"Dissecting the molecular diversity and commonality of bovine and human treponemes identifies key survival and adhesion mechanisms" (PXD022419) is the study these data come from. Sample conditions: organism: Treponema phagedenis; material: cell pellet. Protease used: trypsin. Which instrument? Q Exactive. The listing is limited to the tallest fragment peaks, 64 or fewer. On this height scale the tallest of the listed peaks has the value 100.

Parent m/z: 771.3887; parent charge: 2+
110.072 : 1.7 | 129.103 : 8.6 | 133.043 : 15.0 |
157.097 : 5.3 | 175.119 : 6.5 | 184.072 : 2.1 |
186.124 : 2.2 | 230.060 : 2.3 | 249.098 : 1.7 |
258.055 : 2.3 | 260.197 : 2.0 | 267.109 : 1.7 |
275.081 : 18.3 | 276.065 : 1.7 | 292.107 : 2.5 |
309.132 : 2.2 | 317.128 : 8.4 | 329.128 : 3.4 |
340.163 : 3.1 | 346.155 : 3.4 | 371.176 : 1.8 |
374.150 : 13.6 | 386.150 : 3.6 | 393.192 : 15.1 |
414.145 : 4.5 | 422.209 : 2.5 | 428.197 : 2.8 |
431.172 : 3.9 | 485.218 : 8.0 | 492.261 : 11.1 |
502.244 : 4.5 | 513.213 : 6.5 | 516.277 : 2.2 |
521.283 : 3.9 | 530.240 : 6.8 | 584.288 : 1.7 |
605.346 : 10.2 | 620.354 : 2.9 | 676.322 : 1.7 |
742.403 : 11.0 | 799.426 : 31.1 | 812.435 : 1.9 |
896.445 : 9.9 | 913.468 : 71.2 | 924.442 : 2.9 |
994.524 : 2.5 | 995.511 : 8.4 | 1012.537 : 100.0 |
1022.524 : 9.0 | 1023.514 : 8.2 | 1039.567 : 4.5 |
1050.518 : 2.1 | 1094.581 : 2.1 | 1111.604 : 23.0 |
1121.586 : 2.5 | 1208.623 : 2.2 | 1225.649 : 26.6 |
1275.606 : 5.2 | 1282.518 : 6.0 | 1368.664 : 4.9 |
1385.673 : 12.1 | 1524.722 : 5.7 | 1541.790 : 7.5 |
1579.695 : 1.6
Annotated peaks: 175.119: y1 +R, 393.192: y3 +SM, 492.261: y4 +V, 605.346: y5 +L, 742.403: y6 +H, 799.426: y7 +G, 913.468: y8 +N, 1012.537: y9 +V, 1111.604: y10 +V, 1225.649: y11 +N, 1385.673: y12 +C(cam), 157.097: b2 +GV, 317.128: b3 +C(cam), 431.172: b4 +N, 530.240: b5 +V, 1050.518: b10, 896.445: y8-17, 994.524: y9-18, 995.511: y9-17, 1094.581: y10-17, 1208.623: y11-17, 1368.664: y12-17, 414.145: b4-17, 513.213: b5-17, 129.103: a2, 502.244: a5, 1022.524: a10, 275.081: int(C(cam)N), 309.132: int(NGH), 374.150: int(VC(cam)N), 110.072: imm H, 133.043: imm C(cam)
Best match: GVC(cam)NVVNGHLVSMR
Est. probability: 99%
PTMs: carbamidomethylation on C3 | Molecular formula: C63H108N22O19S2 | Calculated mass: 1540.7603 Da | Explained intensity: 81% | Bond coverage: 11 of 13 | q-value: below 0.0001 | Precursor neutral mass: 1540.763 Da | Residues whose order the peaks leave open: G1-V2, S12-M13